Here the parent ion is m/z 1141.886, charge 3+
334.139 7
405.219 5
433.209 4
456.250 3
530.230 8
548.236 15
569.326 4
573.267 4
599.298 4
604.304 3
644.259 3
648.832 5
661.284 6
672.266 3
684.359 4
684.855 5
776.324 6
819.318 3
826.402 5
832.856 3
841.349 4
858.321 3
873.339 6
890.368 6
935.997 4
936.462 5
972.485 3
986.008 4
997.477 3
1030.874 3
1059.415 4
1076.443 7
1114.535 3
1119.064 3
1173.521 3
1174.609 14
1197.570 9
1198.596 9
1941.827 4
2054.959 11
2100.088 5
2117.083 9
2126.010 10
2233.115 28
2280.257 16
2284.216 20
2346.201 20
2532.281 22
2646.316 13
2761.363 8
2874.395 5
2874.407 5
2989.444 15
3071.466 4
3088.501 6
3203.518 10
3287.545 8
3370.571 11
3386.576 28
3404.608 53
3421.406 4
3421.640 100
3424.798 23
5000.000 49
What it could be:
- AFDTDNNNWIDFTEFLLAVGVSQHGNLEEK: 90%
Molecular formula: C153H223N39O51
Share of listed intensity explained: 21%
Cleavages seen: 12 of 29
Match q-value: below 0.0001
Residues whose order the peaks leave open: A1-D3, D11-F12, T13-L17, G20-Q23, H24-K30
Fragment matches: [(334.139, "b3"), (599.298, "y11^2+"), (648.832, "y12^2+"), (684.359, "y13^2+"), (684.855, "y13^2+ isotope"), (826.402, "y7"), (936.462, "y8-H2O"), (986.008, "y18^2+"), (2100.088, "y19-H2O"), (2233.115, "y20"), (2346.201, "y21"), (2532.281, "y22"), (2646.316, "y23"), (2874.407, "y25"), (2989.444, "y26")]

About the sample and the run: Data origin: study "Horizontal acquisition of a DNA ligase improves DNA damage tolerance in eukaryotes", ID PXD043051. The analysed material came from Adineta vaga. Recorded for this sample: material: whole animal soluble protein extract. The digest was prepared with trypsin. Measurements were performed with timsTOF Pro as the instrument.